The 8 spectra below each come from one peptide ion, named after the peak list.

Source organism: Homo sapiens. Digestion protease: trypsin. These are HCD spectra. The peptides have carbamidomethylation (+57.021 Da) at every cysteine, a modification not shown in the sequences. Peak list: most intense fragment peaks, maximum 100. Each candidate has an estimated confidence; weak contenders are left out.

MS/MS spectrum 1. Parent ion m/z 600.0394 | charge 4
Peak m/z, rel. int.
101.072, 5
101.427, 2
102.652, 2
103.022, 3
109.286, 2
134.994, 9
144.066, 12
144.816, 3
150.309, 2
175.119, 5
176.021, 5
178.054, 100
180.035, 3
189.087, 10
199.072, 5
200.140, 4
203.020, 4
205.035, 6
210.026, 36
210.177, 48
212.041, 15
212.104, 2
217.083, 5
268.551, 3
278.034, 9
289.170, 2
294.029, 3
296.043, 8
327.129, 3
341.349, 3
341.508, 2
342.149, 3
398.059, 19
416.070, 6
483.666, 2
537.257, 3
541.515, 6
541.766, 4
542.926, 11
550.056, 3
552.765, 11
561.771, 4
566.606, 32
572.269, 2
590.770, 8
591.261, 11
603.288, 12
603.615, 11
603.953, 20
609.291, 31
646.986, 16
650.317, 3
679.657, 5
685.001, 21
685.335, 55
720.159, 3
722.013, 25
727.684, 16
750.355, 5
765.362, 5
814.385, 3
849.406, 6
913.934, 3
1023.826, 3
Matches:
  DTQNLQAQEEEREFYNARR (90%)
Assigned peaks: 101.072 = imm. Q, 175.119 = y1, 189.087 = a2, 199.072 = b2-H2O, 217.083 = b2, 327.129 = b3-H2O, 542.926 = y12+++, 566.606 = y13+++, 572.269 = b5, 609.291 = y14+++, 646.986 = y15+++, 685.001 = y16+++, 685.335 = y10++, 727.684 = y17+++, 849.406 = y13++

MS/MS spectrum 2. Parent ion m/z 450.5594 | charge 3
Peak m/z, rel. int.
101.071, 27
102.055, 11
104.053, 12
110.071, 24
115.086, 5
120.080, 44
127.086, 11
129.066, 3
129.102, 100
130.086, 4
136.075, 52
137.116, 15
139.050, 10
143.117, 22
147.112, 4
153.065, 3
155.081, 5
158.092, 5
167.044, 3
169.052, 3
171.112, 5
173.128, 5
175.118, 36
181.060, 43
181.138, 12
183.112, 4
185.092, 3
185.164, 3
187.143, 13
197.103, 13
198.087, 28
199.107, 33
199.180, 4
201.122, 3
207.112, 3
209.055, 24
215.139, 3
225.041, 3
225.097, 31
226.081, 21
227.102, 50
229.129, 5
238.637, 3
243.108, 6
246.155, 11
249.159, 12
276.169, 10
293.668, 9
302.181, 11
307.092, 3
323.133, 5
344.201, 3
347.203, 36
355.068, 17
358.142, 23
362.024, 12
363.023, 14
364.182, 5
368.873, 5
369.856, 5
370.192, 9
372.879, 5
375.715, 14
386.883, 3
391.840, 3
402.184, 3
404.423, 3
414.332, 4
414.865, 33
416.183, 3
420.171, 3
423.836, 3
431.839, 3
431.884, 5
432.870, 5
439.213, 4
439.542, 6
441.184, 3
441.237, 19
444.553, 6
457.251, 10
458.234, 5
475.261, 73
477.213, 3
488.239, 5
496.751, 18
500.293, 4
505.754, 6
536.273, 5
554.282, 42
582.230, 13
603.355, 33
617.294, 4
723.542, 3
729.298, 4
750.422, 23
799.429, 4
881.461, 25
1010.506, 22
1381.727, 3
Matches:
  QNPEMFKQTAR (99%)
Assigned peaks: 101.071 = a1, 102.055 = imm. E, 104.053 = imm. M, 120.080 = imm. F, 158.092 = y1-NH3, 175.118 = y1, 199.107 = internal PE-CO, 225.097 = b2-H2O, 226.081 = b2-NH3, 227.102 = internal PE, 229.129 = y2-NH3, 243.108 = b2, 246.155 = y2, 276.169 = internal FK, 293.668 = y5-NH3++, 302.181 = y5++, 323.133 = b3-NH3, 347.203 = y3, 358.142 = internal PEM, 369.856 = y9+++, 375.715 = y6++, 441.237 = y7++, 444.553 = precursor-H2O+++, 457.251 = y4-H2O, 458.234 = y4-NH3, 475.261 = y4, 496.751 = y8-H2O++, 505.754 = y8++, 554.282 = y9++, 582.230 = b5-H2O, 603.355 = y5, 729.298 = b6-H2O, 750.422 = y6, 881.461 = y7, 1010.506 = y8

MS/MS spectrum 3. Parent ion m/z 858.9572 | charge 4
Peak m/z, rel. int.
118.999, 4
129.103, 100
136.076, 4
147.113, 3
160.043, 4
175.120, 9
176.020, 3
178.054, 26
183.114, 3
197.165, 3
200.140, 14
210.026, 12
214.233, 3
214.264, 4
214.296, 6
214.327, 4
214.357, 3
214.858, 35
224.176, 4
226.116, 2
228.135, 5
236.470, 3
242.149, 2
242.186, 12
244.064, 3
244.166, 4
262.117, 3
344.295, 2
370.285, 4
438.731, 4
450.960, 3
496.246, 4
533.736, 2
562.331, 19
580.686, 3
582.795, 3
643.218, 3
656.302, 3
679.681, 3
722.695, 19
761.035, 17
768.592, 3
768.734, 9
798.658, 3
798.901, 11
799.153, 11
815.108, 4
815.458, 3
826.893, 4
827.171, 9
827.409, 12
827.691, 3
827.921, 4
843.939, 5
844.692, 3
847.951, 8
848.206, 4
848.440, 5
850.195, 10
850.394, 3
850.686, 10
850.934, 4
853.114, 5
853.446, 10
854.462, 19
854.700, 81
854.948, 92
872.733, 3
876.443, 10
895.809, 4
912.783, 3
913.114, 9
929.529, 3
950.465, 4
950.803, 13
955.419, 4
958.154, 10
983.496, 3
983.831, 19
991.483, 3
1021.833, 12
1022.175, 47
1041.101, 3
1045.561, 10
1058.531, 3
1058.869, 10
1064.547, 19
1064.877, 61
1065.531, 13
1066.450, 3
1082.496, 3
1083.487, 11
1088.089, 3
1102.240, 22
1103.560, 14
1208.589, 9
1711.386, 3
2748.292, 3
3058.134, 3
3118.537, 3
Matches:
  KLKDVLLQVDDERRNAEQYKDQADKASTR (99%)
Assigned peaks: 136.076 = imm. Y, 175.120 = y1, 224.176 = b2-H2O, 242.186 = b2, 370.285 = b3, 438.731 = y8++, 496.246 = y9++, 562.331 = y5, 679.681 = y17+++, 722.695 = y18+++, 761.035 = y19+++, 798.658 = y27++++, 853.114 = b21+++, 853.446 = b21+++ isotope, 854.462 = precursor-H2O++++, 854.700 = precursor-NH3++++, 854.948 = precursor-NH3++++ isotope, 876.443 = y8, 895.809 = b22+++, 912.783 = y23+++, 913.114 = y23+++ isotope, 950.465 = y24+++, 950.803 = y24+++ isotope, 983.496 = y25+++, 991.483 = y9, 1021.833 = y26+++, 1064.547 = y27+++, 1064.877 = y27+++ isotope, 1102.240 = y28+++

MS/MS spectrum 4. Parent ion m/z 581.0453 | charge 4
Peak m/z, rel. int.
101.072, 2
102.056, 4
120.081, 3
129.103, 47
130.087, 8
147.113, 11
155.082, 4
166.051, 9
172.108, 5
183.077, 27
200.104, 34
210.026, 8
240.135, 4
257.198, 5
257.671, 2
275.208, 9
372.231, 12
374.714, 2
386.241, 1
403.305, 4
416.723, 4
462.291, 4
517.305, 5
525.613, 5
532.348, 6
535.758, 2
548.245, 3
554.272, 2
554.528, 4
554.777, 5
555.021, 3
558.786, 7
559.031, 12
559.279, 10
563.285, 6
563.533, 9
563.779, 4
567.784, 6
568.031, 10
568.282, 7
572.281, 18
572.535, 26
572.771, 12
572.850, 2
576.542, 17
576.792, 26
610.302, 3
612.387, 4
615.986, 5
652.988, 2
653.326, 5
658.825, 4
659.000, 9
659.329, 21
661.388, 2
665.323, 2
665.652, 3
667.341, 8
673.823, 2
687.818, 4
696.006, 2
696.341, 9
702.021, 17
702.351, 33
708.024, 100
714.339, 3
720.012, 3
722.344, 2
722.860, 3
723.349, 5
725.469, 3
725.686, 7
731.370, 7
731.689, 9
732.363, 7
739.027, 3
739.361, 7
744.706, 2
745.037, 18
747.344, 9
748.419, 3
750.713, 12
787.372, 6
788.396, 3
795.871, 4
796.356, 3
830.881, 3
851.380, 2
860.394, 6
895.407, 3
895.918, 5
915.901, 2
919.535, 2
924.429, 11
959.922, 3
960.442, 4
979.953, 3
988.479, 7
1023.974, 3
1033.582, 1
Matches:
  AQFERDLQGRDEQSEEKKK (99%)
Assigned peaks: 101.072 = imm. Q, 102.056 = imm. E, 120.081 = imm. F, 129.103 = y1-H2O, 130.087 = y1-NH3, 147.113 = y1, 172.108 = a2, 183.077 = b2-NH3, 200.104 = b2, 257.198 = y2-H2O, 257.671 = y4-H2O++, 275.208 = y2, 374.714 = y6++, 386.241 = internal EKK, 403.305 = y3, 525.613 = y13+++, 532.348 = y4, 548.245 = internal FERD, 563.285 = y18++++, 563.533 = y18++++ isotope, 563.779 = y18++++ 2nd isotope, 576.542 = precursor-H2O++++, 576.792 = precursor-NH3++++, 615.986 = y15+++, 658.825 = b11++, 659.000 = y16+++, 661.388 = y5, 667.341 = y11++, 708.024 = y17+++, 714.339 = b12-H2O++, 722.860 = y12-NH3++, 723.349 = b12++, 725.686 = b18+++, 731.370 = y12++, 747.344 = b6, 748.419 = y6, 750.713 = y18+++, 787.372 = b13++, 830.881 = b14++, 895.407 = b15++, 959.922 = b16++, 988.479 = b8, 1023.974 = b17++

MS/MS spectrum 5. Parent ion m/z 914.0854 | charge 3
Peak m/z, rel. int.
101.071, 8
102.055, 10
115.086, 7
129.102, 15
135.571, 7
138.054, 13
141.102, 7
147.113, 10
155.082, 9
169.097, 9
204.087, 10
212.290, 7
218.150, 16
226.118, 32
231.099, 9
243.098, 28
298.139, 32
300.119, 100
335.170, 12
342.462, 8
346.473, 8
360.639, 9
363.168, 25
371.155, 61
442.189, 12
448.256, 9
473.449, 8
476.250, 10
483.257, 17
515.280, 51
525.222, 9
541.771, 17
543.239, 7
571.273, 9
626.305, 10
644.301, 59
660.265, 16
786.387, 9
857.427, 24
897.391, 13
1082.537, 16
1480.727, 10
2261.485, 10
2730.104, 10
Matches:
  (ac)-AEGAATEEEGTPKESEPQAAAEPAEAK (90%)
Assigned peaks: 101.071 = imm. Q, 102.055 = imm. E, 129.102 = y1-H2O, 141.102 = internal PA-CO, 147.113 = y1, 169.097 = internal PA, 218.150 = y2, 226.118 = internal PQ, 243.098 = b2, 298.139 = internal AEP, 300.119 = b3, 371.155 = b4, 442.189 = b5, 515.280 = y5, 525.222 = b6-H2O, 541.771 = y11++, 543.239 = b6, 571.273 = internal PKESE, 626.305 = y6-H2O, 786.387 = y8, 857.427 = y9, 1082.537 = y11

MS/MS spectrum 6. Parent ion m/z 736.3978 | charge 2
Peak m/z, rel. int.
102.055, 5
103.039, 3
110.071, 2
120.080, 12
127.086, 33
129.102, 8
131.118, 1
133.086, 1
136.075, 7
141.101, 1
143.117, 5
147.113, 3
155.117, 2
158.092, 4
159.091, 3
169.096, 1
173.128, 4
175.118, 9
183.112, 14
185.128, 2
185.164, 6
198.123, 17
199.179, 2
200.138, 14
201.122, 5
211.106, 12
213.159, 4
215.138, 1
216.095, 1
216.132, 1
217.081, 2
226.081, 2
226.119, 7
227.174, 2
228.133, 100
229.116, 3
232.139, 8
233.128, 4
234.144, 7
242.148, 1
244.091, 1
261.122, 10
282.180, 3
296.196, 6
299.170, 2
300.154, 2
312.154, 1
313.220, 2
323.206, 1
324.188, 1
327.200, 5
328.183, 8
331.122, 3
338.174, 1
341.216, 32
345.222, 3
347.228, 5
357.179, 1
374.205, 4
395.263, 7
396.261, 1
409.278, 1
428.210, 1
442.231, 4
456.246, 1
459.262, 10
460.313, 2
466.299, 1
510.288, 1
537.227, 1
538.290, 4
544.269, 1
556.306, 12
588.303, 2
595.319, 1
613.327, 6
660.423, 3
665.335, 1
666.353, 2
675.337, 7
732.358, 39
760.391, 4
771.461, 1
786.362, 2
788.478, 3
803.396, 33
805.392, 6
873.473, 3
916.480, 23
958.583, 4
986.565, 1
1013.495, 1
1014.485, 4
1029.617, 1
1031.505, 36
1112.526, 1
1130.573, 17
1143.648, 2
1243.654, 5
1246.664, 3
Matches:
  LNLVDLAGSENIGR with an M+1 precursor (90%)
Assigned peaks: 102.055 = imm. E, 158.092 = y1-NH3, 175.118 = y1, 185.128 = internal LA, 185.164 = internal LV-CO, 200.138 = a2, 201.122 = internal DL-CO, 211.106 = b2-NH3, 213.159 = internal LV, 216.095 = internal AGS, 217.081 = internal SE, 226.081 = internal EN-H2O, 228.133 = b2, 229.116 = internal DL, 232.139 = y2, 242.148 = internal LAG, 244.091 = internal EN, 300.154 = internal DLA, 313.220 = a3, 323.206 = b3-H2O, 324.188 = b3-NH3, 327.200 = internal NLV, 328.183 = internal LVD, 331.122 = internal SEN, 341.216 = b3, 345.222 = y3, 459.262 = y4, 588.303 = y5, 613.327 = y12-H2O++, 675.337 = y6, 732.358 = y7, 786.362 = y8-NH3, 803.396 = y8, 916.480 = y9, 1013.495 = y10-H2O, 1014.485 = y10-NH3, 1031.505 = y10, 1130.573 = y11, 1243.654 = y12

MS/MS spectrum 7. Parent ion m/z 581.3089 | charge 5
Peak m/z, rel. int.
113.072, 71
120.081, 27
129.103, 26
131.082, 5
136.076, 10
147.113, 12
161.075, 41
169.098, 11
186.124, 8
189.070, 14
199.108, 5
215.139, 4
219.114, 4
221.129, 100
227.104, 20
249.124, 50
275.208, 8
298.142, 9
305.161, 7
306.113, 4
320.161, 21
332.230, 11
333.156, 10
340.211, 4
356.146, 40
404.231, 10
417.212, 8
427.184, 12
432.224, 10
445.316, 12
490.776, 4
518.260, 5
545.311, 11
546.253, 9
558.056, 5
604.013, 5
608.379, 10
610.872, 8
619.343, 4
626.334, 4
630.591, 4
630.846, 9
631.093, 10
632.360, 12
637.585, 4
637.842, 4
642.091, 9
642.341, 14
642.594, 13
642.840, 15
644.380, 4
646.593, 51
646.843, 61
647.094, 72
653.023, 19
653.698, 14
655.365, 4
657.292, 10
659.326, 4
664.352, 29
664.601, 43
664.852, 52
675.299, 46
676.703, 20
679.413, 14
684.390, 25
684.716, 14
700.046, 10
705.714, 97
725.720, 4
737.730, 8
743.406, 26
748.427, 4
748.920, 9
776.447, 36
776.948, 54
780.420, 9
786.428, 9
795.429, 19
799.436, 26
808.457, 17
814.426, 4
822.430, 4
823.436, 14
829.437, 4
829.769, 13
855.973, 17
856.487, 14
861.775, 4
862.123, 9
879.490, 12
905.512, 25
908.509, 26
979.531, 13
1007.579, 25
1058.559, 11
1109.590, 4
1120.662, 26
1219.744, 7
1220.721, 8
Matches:
  TFAPEEISAM(ox)VLTKMKETAEAYLGKK (99%)
Assigned peaks: 120.081 = imm. F, 129.103 = y1-H2O, 136.076 = imm. Y, 147.113 = y1, 221.129 = a2, 249.124 = b2, 275.208 = y2, 298.142 = internal APE, 306.113 = internal SAM(ox), 320.161 = b3, 332.230 = y3, 340.211 = y6++, 356.146 = internal PEE, 417.212 = b4, 427.184 = internal APEE, 445.316 = y4, 490.776 = y9++, 518.260 = a5, 546.253 = b5, 604.013 = y16+++, 608.379 = y5, 619.343 = y11++, 653.023 = y17+++, 657.292 = b6-H2O, 675.299 = b6, 676.703 = y18+++, 679.413 = y6, 705.714 = y19+++, 743.406 = y20+++, 748.920 = y13++, 786.428 = y21+++, 799.436 = y14++, 808.457 = y7, 829.437 = y22+++, 855.973 = y15++, 861.775 = y23+++, 879.490 = y8, 905.512 = y16++, 1109.590 = y10

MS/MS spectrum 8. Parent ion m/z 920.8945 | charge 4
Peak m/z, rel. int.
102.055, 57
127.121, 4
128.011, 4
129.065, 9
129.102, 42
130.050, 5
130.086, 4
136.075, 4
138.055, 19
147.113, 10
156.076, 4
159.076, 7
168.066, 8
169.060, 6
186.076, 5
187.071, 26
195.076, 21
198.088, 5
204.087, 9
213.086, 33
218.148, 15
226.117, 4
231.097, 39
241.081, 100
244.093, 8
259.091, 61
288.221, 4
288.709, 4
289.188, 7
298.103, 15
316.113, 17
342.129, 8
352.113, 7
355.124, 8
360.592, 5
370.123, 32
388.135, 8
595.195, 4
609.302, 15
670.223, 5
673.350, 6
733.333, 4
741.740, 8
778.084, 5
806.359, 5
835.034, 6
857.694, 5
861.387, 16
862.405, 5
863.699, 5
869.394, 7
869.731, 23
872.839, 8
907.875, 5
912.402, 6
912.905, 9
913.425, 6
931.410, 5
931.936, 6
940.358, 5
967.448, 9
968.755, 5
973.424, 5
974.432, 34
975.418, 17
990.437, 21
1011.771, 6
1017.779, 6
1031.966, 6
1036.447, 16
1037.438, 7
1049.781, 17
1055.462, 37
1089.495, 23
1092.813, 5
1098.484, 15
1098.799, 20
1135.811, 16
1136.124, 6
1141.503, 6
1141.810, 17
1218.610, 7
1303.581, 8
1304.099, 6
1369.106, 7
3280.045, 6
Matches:
  EEEEGGEGEEGEETKEAEEEEKKVEGAGEEQ(deam)AAK (90%)
Assigned peaks: 102.055 = a1, 129.065 = internal GA, 129.102 = y1-H2O, 130.086 = y1-NH3, 147.113 = y1, 159.076 = internal EG-CO, 169.060 = internal EG-H2O, 187.071 = internal EG, 218.148 = y2, 231.097 = a2, 241.081 = b2-H2O, 244.093 = internal EGG, 259.091 = b2, 289.188 = y3, 298.103 = internal EEG-H2O, 316.113 = internal EEG, 370.123 = b3-H2O, 388.135 = b3, 609.302 = y12++, 673.350 = y13++, 733.333 = y7, 861.387 = y9, 869.394 = y24+++, 912.402 = y25+++, 973.424 = y10-NH3, 974.432 = y27+++, 990.437 = y10, 1036.447 = y29+++, 1055.462 = y30+++, 1089.495 = y11, 1098.484 = y31+++, 1141.503 = y32+++, 1303.581 = y24++